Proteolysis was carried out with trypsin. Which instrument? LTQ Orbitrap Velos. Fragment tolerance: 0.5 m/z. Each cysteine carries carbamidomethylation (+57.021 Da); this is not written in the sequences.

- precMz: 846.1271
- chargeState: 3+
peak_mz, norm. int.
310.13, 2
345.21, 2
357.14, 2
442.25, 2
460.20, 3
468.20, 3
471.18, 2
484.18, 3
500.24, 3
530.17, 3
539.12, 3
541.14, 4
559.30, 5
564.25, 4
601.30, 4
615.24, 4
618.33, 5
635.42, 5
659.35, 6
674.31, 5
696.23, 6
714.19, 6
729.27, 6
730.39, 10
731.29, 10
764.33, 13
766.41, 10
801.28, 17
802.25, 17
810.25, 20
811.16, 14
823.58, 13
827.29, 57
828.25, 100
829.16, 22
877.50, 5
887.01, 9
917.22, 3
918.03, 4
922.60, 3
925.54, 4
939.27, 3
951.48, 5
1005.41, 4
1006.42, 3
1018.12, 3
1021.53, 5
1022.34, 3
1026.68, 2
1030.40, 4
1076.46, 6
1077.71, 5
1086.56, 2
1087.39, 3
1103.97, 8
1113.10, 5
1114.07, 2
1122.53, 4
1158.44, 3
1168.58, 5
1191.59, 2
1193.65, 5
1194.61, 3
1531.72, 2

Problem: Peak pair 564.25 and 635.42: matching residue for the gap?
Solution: It works out to 71.17, which fits alanine (A) (residue mass 71.04).

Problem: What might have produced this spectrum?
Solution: SLEGDLEDLK(+4.03)DQIAQLEASLAAAK(+4.03)
Match confidence: high
Other possibilities: n/a

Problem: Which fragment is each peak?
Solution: y8+ = 764.33, y21-H2O+++ or b13++ = 730.39, b14++ = 766.41, b16++ = 887.01, y21++ = 1103.97, y13++ = 659.35, b23++ = 1193.65, y7-NH3+ = 618.33, b12++ = 674.31, y9+ = 877.50, y22++ = 1168.58, b17++ = 951.48, y7+ = 635.42, y10+ = 1005.41, b21++ = 1122.53, y6+ = 564.25, b19++ = 1030.40, b6+ = 615.24, b5-H2O+ = 484.18, y10+ M+1 = 1006.42, y19++ = 1018.12, y5-NH3+ = 460.20, b10-H2O+ = 1086.56, b14+ = 1531.72

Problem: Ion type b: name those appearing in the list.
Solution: b6, b12, b14, b16, b17, b19, b21 and b23.

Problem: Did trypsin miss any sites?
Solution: None present.

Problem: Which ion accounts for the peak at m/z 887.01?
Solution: m/z 887.01 is labelled b16++, which refers to the first 16 residues (SLEGDLEDLKDQIAQL), charge 2+.

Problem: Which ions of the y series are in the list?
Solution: y6, y7, y8, y9, y10, y13, y19, y21 and y22.